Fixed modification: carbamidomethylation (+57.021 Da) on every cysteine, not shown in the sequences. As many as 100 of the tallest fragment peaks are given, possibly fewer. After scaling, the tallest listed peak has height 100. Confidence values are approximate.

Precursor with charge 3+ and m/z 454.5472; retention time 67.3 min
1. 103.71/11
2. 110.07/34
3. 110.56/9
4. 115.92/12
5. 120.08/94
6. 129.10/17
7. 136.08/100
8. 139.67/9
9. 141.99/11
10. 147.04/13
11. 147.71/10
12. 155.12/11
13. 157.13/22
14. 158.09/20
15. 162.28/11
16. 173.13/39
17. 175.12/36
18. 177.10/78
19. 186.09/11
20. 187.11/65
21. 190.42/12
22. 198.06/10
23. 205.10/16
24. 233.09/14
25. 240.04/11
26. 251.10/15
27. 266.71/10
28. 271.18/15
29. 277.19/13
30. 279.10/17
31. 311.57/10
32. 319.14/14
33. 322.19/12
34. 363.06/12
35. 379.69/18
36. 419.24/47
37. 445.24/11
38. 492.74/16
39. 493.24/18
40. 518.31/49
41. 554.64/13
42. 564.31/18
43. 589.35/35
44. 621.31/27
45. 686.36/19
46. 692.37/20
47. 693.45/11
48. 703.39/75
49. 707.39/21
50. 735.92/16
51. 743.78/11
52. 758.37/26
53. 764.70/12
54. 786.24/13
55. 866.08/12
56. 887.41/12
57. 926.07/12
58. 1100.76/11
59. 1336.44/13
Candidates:
- YDVPEHWYPR (high, 99%)
PTMs: none; Chemical formula: C65H84N16O17; Calculated mass: 1360.6200 Da; Precursor error: -0.2 ppm; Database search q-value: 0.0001; From protein: glutathione transferase (gstt2, A0A671U2N9); Order not fixed by the main ion series: Y1-D2, W7-P9
Marked peaks:
175.12  y1
621.31  y4
758.37  y5
379.69  y5²⁺
887.41  y6
492.74  y7²⁺
279.10  b2
158.09  y1-NH3
251.10  a2
110.07  imm(H)
136.08  imm(Y)
493.24  y7²⁺ 13C

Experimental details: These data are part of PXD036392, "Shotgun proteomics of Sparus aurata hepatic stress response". The sample originates from Sparus aurata. Sample conditions: material: liver; trial: overcrowding; time: 54 days. Protease for the digest: trypsin. What were the spectra measured on? Q Exactive.